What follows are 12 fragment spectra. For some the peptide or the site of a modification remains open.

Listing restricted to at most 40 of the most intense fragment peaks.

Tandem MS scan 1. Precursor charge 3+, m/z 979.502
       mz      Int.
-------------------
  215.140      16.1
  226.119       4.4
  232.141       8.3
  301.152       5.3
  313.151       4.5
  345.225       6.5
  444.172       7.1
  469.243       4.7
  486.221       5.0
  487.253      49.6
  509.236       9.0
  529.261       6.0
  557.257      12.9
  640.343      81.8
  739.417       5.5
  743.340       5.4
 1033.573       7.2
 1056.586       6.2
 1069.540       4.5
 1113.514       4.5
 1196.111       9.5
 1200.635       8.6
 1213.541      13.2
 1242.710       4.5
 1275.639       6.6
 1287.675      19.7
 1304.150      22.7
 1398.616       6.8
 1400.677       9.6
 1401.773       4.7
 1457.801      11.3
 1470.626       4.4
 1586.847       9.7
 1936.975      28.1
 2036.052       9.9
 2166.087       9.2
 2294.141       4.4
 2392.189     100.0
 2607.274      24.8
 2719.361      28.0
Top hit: TLLGGTPEEVPERFEASSPLTYVDAVR selected as M+3 (highly likely, 90%)
Elemental formula: C130H205N33O44; Calculated mass: 2932.4818 Da; Cleavages seen: 7 of 26; Stretches of unproven order: T1-L2, L3-T6, P11-S18, P19-D24, A25-R27
Matched peaks: 345.225 y3+, 1033.573 y9+, 1936.975 y17+, 2036.052 y18+, 2294.141 y20+, 1196.111 y21++, 2719.361 y25+, 215.140 b2+

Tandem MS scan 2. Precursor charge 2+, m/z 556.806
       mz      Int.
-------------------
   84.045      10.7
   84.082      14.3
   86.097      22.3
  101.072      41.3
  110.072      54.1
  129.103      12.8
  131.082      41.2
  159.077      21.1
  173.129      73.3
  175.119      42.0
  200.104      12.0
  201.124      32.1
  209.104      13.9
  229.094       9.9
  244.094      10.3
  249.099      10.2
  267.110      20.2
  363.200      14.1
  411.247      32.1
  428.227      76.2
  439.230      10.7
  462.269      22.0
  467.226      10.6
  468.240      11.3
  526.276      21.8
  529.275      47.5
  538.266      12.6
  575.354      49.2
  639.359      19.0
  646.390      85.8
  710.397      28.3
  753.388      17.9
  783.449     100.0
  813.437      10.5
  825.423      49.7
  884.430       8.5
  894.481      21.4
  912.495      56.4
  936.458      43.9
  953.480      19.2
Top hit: SIEHALVTSR (almost certain, 99%)
Elemental formula: C47H81N15O16; Calculated mass: 1111.5986 Da; Cleavages seen: 7 of 9; Stretches of unproven order: S1-I2, T8-S9
Matched peaks: 175.119 y1+, 363.200 y3+, 462.269 y4+, 575.354 y5+, 646.390 y6+, 783.449 y7+, 912.495 y8+, 201.124 b2+, 467.226 b4+, 538.266 b5+, 894.481 y8-H2O+, 173.129 a2+, 439.230 a4+, 209.104 HA internal, 249.099 EH-H2O internal, 267.110 EH internal, 84.045 immonium E-H2O, 86.097 immonium L/I, 110.072 immonium H

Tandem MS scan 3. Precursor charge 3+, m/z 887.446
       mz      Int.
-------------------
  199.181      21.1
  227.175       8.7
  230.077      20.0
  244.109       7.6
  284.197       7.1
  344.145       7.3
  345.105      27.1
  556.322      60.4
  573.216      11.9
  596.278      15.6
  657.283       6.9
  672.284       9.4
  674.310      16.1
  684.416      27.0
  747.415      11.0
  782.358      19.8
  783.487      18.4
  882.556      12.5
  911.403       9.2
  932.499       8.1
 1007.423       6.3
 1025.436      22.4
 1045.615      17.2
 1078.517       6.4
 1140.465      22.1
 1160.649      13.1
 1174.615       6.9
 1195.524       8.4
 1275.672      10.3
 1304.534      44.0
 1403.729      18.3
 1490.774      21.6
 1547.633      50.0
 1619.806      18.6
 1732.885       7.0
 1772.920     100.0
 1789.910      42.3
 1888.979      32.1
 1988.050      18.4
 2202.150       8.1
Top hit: NDDIDVVVGLESGADDYVVKPVQGR selected as M+1 (almost certain, 99%)
Elemental formula: C114H183N31O42; Calculated mass: 2658.3137 Da; Cleavages seen: 18 of 24; Stretches of unproven order: N1-D2, G13-A14, P21-R25
Matched peaks: 556.322 y5+, 684.416 y6+, 783.487 y7+, 882.556 y8+, 1045.615 y9+, 1160.649 y10+, 1275.672 y11+, 1403.729 y13+, 1490.774 y14+, 1619.806 y15+, 1732.885 y16+, 1789.910 y17+, 1888.979 y18+, 1988.050 y19+, 2202.150 y21+, 230.077 b2+, 345.105 b3+, 573.216 b5+, 672.284 b6+, 344.145 DDI internal

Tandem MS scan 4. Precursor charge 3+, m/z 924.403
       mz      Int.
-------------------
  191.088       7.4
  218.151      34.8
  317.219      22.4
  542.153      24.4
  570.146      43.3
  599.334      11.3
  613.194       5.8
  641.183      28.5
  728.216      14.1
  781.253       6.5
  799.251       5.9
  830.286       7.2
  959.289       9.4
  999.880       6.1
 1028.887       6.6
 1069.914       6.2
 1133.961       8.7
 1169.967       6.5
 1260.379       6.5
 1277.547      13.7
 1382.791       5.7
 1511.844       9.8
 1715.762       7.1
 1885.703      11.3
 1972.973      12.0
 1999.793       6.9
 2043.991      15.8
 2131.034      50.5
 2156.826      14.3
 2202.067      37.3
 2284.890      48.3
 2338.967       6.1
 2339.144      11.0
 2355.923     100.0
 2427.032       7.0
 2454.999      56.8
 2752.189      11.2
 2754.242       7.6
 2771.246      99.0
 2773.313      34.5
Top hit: C[Pyro-carbamidomethyl]C[Carbamidomethyl]EHASAC[Carbamidomethyl]WDENRPELGTQAVVAK (more likely than not, 70%)
Matched peaks: 218.151 y2+, 317.219 y3+, 1382.791 y13+, 1511.844 y14+, 1972.973 y17+, 2043.991 y18+, 2131.034 y19+, 2202.067 y20+, 2339.144 y21+, 570.146 b4+, 641.183 b5+, 728.216 b6+, 799.251 b7+, 959.289 b8+, 1260.379 b10+, 830.286 b13++, 1885.703 b15+, 999.880 b16++, 2156.826 b18+, 2284.890 b19+, 2355.923 b20+, 2454.999 b21+, 1277.547 b22++, 781.253 b7-H2O+, 1069.914 b18-H2O++, 1133.961 b19-H2O++, 1169.967 b20-NH3++, 542.153 a4+

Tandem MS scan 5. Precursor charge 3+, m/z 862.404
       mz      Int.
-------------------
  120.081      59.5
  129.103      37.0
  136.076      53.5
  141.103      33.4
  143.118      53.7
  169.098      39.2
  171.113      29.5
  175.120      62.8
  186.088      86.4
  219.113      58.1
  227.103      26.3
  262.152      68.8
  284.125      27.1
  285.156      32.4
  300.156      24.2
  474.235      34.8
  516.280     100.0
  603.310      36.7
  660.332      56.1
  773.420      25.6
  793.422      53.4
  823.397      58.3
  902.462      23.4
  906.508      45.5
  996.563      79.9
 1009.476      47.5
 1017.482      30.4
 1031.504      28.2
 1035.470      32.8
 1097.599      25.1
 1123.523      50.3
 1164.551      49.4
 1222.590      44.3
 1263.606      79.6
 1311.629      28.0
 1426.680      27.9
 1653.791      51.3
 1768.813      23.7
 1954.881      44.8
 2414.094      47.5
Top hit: AVSGSIDWDEAVYGYHFGRPDSR selected as M+1 (highly likely, 90%)
Elemental formula: C115H162N32O37; Calculated mass: 2583.1779 Da; Cleavages seen: 8 of 22; Stretches of unproven order: A1-V2, S3-I6, D7-W8, E10-G18, P20-D21
Matched peaks: 175.120 y1+, 262.152 y2+, 474.235 y4+, 1653.791 y14+, 1768.813 y15+, 1035.470 y17++, 2414.094 y21+, 171.113 b2+, 1954.881 b18+, 143.118 a2+, 300.156 EAV internal, 120.081 immonium F, 136.076 immonium Y

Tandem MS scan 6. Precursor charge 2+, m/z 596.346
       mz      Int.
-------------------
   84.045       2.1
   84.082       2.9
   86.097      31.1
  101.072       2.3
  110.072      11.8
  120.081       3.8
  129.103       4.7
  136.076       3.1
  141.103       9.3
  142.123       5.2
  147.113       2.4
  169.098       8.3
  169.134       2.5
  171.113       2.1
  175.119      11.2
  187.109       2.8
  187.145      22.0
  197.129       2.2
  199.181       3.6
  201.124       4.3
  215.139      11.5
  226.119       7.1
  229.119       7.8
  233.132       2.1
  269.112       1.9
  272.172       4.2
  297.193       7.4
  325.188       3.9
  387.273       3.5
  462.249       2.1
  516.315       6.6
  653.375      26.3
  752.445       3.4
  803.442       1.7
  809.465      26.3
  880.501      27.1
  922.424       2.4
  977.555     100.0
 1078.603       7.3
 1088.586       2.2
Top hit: ITPAGVHELVR (almost certain, 99%)
Elemental formula: C53H90N16O15; Calculated mass: 1190.6772 Da; Cleavages seen: 9 of 10; Stretches of unproven order: L9-V10
Matched peaks: 175.119 y1+, 387.273 y3+, 516.315 y4+, 653.375 y5+, 752.445 y6+, 809.465 y7+, 880.501 y8+, 977.555 y9+, 1078.603 y10+, 215.139 b2+, 197.129 b2-H2O+, 187.145 a2+, 141.103 PA-CO internal, 169.098 PA internal, 226.119 PAG internal, 325.188 PAGV internal, 462.249 PAGVH internal, 84.045 immonium E-H2O, 86.097 immonium L/I, 110.072 immonium H

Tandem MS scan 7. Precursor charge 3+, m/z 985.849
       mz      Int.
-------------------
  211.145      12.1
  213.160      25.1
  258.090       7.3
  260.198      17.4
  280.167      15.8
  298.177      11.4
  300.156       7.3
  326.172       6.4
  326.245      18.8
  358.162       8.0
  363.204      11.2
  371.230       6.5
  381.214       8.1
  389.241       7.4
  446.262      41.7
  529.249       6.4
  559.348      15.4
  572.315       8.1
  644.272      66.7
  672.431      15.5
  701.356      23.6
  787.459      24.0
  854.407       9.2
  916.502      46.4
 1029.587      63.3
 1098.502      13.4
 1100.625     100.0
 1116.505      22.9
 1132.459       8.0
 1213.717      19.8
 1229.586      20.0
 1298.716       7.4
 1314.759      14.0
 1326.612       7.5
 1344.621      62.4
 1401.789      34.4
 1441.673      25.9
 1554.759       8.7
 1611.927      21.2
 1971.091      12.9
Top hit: VLLMDEPC[Carbamidomethyl]SALDPISTLAIEDLIGELK (almost certain, 99%)
Elemental formula: C130H219N29O44S2; Calculated mass: 2954.5232 Da; Cleavages seen: 20 of 26; Stretches of unproven order: V1-L2, M4-D5, P7-A10, L26-K27
Matched peaks: 260.198 y2+, 389.241 y3+, 446.262 y4+, 559.348 y5+, 672.431 y6+, 787.459 y7+, 916.502 y8+, 1029.587 y9+, 1100.625 y10+, 1213.717 y11+, 1314.759 y12+, 1401.789 y13+, 1611.927 y15+, 213.160 b2+, 326.245 b3+, 572.315 b5+, 701.356 b6+, 1116.505 b10+, 1229.586 b11+, 1344.621 b12+, 1441.673 b13+, 1554.759 b14+, 371.230 y3-H2O+, 1098.502 b10-H2O+, 1326.612 b12-H2O+, 211.145 PI internal, 258.090 PC[Carbamidomethyl] internal, 280.167 PIS-H2O internal, 298.177 PIS internal, 300.156 ALD internal, 326.172 LDP internal, 358.162 IED internal, 529.249 PC[Carbamidomethyl]SAL internal, 644.272 PC[Carbamidomethyl]SALD internal

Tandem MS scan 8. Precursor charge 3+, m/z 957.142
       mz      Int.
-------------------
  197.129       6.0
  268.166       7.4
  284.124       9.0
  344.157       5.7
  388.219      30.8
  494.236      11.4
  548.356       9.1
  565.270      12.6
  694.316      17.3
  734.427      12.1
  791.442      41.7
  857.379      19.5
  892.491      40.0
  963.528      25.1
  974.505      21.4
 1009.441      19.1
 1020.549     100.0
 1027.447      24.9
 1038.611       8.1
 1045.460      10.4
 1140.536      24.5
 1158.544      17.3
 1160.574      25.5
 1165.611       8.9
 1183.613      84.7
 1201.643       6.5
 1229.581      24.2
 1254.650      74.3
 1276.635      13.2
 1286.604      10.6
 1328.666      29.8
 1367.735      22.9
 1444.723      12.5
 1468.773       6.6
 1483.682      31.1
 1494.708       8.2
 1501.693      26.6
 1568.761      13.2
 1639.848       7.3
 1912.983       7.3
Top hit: GADHLAEYSTIAGNTLAYGATGGELFLR selected as M+1 (almost certain, 99%)
Elemental formula: C127H194N34O42; Calculated mass: 2867.4090 Da; Cleavages seen: 18 of 27; Stretches of unproven order: G1-L5, S9-T10, G23-E24, L25-R28
Matched peaks: 548.356 y4+, 734.427 y6+, 791.442 y7+, 892.491 y8+, 963.528 y9+, 1020.549 y10+, 1183.613 y11+, 1254.650 y12+, 1367.735 y13+, 1468.773 y14+, 1639.848 y16+, 494.236 b5+, 565.270 b6+, 694.316 b7+, 857.379 b8+, 1045.460 b10+, 1158.544 b11+, 1229.581 b12+, 1286.604 b13+, 1501.693 b15+, 1165.611 y11-H2O+, 1027.447 b10-H2O+, 1140.536 b11-H2O+, 1483.682 b15-H2O+, 344.157 AGNT internal

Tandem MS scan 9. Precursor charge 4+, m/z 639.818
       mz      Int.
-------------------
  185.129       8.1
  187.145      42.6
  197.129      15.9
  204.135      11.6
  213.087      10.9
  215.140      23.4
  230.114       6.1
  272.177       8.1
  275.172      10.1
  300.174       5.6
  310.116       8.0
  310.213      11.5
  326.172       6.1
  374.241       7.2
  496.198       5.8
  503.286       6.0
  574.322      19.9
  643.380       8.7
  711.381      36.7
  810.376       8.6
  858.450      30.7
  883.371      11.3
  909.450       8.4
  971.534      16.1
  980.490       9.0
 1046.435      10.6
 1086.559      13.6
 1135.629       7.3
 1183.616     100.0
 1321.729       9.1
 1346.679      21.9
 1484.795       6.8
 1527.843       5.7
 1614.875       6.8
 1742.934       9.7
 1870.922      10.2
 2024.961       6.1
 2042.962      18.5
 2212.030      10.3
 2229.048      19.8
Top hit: LTIWGN[Deamidated]HSATQYPDIFHAEVAGK (about even, 50%); or LTIWGNHSATQ[Deamidated]YPDIFHAEVAGK (less likely, 35%)
The peaks do not settle the modification site.
Matched peaks (first sequence): 204.135 y2+, 275.172 y3+, 374.241 y4+, 503.286 y5+, 574.322 y6+, 711.381 y7+, 858.450 y8+, 971.534 y9+, 1086.559 y10+, 1183.616 y11+, 1346.679 y12+, 1870.922 y17+, 2042.962 y19+, 2229.048 y20+, 215.140 b2+, 2024.961 y19-H2O+, 2212.030 y20-NH3+, 197.129 b2-H2O+, 310.213 b3-H2O+, 187.145 a2+, 213.087 PD internal, 230.114 TQ internal, 272.177 IW-CO internal, 300.174 IW internal, 310.116 GN[Deamidated]H internal, 326.172 PDI internal, 496.198 WGN[Deamidated]H internal

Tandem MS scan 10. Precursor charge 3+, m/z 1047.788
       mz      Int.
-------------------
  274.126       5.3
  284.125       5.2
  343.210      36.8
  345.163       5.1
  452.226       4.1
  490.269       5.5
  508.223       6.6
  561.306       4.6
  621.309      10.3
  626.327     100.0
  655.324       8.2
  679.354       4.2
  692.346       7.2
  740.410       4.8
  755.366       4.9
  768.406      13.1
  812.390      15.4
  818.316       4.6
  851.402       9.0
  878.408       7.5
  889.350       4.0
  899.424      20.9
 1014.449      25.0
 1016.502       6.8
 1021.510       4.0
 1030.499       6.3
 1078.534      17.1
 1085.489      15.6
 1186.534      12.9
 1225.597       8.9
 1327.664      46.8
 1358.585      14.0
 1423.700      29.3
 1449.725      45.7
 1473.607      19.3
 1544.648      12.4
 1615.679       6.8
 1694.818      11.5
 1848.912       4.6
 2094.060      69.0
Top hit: AM[Oxidation]AAYLAGESTDAGEAAADGDTADSGEPGEPAR selected as M+1 (highly likely, 90%)
Elemental formula: C126H194N36O56S; Calculated mass: 3139.3160 Da; Cleavages seen: 12 of 32; Stretches of unproven order: A1-A16, G20-D21, P28-E30, P31-R33
Matched peaks: 343.210 y3+, 626.327 y6+, 755.366 y7+, 812.390 y8+, 899.424 y9+, 1014.449 y10+, 1085.489 y11+, 1186.534 y12+, 1358.585 y14+, 1473.607 y15+, 1544.648 y16+, 1615.679 y17+, 284.125 GEP internal

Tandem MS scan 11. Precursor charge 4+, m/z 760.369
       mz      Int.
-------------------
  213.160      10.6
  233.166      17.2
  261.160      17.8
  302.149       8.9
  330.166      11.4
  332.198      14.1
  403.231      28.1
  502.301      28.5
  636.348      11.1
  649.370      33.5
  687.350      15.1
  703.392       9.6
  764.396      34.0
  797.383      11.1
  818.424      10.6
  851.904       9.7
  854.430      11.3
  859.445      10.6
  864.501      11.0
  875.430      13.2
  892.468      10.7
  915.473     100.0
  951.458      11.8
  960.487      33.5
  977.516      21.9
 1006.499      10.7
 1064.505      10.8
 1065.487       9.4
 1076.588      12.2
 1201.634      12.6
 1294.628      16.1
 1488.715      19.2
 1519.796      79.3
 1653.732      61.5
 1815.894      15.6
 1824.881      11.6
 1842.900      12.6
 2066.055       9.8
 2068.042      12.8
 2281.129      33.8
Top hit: ANTFAEDGLYLPTHTGLTAGDQDFVIDR selected as M+1 (highly likely, 85%); or AN[Deamidated]TFAEDGLYLPTHTGLTAGDQDFVIDR (less likely, 5%)
Deamidation and a 13C precursor both add about 1 Da.
Elemental formula: C134H201N35O46; Calculated mass: 3036.4465 Da; Cleavages seen: 7 of 27; Stretches of unproven order: A1-N2, T3-L11, P12-A19, G20-Q22, I26-R28
Matched peaks (first sequence): 403.231 y3+, 502.301 y4+, 649.370 y5+, 764.396 y6+, 1064.505 y9+, 1842.900 y17+, 951.458 y26+++, 875.430 y7-NH3+, 1824.881 y17-H2O+

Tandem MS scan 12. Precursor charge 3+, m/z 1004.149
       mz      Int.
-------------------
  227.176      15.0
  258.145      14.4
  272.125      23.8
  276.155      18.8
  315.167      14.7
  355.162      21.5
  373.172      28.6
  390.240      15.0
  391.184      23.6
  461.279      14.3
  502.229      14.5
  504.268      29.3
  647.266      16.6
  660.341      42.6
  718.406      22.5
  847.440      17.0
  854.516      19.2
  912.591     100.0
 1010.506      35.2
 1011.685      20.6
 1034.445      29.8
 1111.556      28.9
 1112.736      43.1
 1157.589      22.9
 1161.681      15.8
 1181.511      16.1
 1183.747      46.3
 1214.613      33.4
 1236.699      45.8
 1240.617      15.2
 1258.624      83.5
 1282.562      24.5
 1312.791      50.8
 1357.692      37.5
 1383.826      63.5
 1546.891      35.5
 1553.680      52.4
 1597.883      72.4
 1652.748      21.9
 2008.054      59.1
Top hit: DGVTFSDGKPFTADDVVFTYETILDEK selected as M+1 (highly likely, 90%)
Elemental formula: C136H201N29O48; Calculated mass: 3008.4179 Da; Cleavages seen: 12 of 26; Stretches of unproven order: D1-V3, F5-D15, T22-I23, E26-K27
Matched peaks: 276.155 y2+, 391.184 y3+, 504.268 y4+, 718.406 y6+, 847.440 y7+, 1010.506 y8+, 1111.556 y9+, 1258.624 y10+, 1357.692 y11+, 272.125 b3+, 373.172 b4+, 1553.680 b15+, 1652.748 b16+, 258.145 y2-H2O+, 1240.617 y10-H2O+, 355.162 b4-H2O+, 502.229 b5-H2O+, 647.266 PFTADD internal

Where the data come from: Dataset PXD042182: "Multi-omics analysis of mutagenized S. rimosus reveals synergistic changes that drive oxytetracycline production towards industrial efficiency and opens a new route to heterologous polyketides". Organism(s): Streptomyces rimosus subsp. rimosus. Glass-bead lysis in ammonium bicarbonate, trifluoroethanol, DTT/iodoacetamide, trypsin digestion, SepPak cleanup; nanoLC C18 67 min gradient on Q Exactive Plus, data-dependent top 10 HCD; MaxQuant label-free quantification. The peptides come from proteins digested with trypsin. Multiply charged fragments may be listed at their singly charged m/z, since the data were charge-deconvoluted.